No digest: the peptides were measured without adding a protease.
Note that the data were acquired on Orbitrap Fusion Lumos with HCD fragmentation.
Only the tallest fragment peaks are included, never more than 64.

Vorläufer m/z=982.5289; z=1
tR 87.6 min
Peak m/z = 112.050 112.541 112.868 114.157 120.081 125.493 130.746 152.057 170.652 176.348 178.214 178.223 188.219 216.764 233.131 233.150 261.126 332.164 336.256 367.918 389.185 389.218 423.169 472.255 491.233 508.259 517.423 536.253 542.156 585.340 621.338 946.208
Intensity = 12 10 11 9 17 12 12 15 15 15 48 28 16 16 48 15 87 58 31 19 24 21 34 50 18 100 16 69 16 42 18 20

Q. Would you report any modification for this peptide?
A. Yes, it is modified: oxidation on M1.

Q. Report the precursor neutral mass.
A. 981.522 Da; that is (m/z − 1.00728) times 1.

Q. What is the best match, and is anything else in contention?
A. M(ox)LAGFITTL (confidence 99%)

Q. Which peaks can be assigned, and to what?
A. F immonium (120.08); a2 (233.13); y2 (233.15); b2 (261.13); b3 (332.16); b4 (389.19); LAGF internal (389.22); b5-CH4SO (472.26); a5 (508.26); b5 (536.25); b6-CH4SO (585.34)

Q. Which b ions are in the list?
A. b2, b3, b4 and b5.

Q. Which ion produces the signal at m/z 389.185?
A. The peak at m/z 389.185 comes from b4, that is, the first 4 residues (MLAG), charge 1+.

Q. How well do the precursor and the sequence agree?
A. We calculate m/z 982.5278, so the error is +1.1 ppm.

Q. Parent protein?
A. Transmembrane protein 242 (TMEM242, Q9NWH2), residues 42 to 50.